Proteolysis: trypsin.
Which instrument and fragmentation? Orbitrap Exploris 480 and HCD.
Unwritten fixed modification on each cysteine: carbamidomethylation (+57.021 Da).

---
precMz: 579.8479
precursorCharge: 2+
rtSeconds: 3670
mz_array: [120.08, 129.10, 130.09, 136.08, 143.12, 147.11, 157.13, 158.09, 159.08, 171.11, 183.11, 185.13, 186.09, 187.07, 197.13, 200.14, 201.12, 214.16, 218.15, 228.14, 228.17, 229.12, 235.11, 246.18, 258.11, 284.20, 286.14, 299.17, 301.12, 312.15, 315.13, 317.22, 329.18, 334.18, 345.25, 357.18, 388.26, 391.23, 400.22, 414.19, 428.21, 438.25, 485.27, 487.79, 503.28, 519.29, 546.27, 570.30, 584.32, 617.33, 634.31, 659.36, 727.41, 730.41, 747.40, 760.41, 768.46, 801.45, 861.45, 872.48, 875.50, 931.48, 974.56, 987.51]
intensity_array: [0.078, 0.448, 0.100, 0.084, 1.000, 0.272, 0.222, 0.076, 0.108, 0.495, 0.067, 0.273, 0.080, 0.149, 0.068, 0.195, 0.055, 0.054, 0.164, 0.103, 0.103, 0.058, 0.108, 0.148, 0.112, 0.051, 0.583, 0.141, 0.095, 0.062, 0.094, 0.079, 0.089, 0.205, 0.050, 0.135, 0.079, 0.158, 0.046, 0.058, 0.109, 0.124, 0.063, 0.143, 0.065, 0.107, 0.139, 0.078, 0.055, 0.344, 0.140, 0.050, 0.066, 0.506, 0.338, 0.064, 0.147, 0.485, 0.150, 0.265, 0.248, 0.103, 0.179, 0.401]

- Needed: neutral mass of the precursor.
  Evaluating 2 × (m/z − 1.00728) gives 1157.681 Da.

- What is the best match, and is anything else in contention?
  ALVKLDGAPFK (confidence 99%)

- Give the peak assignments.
  120.08	immonium F
129.10	y(1)-H2O+
130.09	y(1)-NH3+
147.11	y(1)+
157.13	a(2)+
185.13	b(2)+
284.20	b(3)+
391.23	y(3)+
438.25	y(8)++
487.79	y(9)++
519.29	y(5)+
747.40	y(7)+
768.46	b(8)+
875.50	y(8)+
974.56	y(9)+
Probable co-eluting peptide: GLDAALNDAVAK (2+), giving b(2)+ 171.11, y(2)+ 218.15, b(3)+ 286.14, y(3)+ 317.22, b(4)+ 357.18, y(4)+ 388.26, b(5)+ 428.21, y(5)+ 503.28, y(6)+ 617.33, y(7)+ 730.41, y(8)+ 801.45, y(9)+ 872.48, y(10)+ 987.51